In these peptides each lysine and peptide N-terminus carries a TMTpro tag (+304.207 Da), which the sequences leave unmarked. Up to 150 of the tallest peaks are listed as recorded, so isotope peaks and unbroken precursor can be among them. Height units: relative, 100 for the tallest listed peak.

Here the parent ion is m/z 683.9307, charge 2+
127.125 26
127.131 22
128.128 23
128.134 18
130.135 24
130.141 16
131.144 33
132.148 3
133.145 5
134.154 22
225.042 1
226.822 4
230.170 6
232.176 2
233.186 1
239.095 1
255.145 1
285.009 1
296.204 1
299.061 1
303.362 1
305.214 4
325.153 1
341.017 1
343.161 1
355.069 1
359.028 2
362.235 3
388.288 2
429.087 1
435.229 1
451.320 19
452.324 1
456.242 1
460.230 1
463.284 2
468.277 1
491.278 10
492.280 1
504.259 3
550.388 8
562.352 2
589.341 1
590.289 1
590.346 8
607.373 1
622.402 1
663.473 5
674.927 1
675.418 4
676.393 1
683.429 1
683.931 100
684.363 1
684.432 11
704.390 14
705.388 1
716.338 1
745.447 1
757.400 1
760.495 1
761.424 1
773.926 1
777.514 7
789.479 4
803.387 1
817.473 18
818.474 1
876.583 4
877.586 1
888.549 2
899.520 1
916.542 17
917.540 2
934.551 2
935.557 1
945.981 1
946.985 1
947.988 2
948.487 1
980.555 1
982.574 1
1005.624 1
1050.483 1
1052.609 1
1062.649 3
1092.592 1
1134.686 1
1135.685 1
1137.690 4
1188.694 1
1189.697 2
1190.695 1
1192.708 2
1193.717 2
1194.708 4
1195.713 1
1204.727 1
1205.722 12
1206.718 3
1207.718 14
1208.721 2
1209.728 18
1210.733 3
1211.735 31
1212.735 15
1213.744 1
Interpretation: GEVNLVK
Assignment confidence: confident
Alternative assignments: n/a
PTMs: only the fixed ones
Calculated monoisotopic mass: 1365.8477 Da
Precursor mass error: -0.6 ppm
Intensity explained: 73%
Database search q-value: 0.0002
Neutral mass: 1365.847 Da
Order not shown by the fragments: none
Assignments: 127.125 [tag reporter]; 127.131 [tag reporter]; 128.128 [tag reporter]; 128.134 [tag reporter]; 130.135 [tag reporter]; 130.141 [tag reporter]; 131.144 [tag reporter]; 132.148 [tag reporter]; 133.145 [tag reporter]; 134.154 [tag reporter]; 305.214 [tag ion]; 325.153 [internal-EVN-H2O]; 343.161 [internal-EVN]; 362.235 [b1]; 451.320 [y1]; 452.324 [y1 isotope]; 456.242 [internal-EVNL]; 463.284 [a2]; 491.278 [b2]; 492.280 [b2 isotope]; 550.388 [y2]; 562.352 [a3]; 590.346 [b3]; 663.473 [y3]; 674.927 [prec-H2O 2+]; 675.418 [prec-NH3 2+]; 676.393 [a4]; 683.931 [prec 2+]; 684.432 [prec 2+ isotope]; 704.390 [b4]; 705.388 [b4 isotope]; 760.495 [y4-NH3]; 777.514 [y4]; 789.479 [a5]; 817.473 [b5]; 818.474 [b5 isotope]; 876.583 [y5]; 877.586 [y5 isotope]; 888.549 [a6]; 899.520 [b6-NH3]; 916.542 [b6]; 917.540 [b6 isotope]; 1005.624 [y6]

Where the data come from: Protease: trypsin. What were the spectra measured on? Orbitrap Fusion Lumos.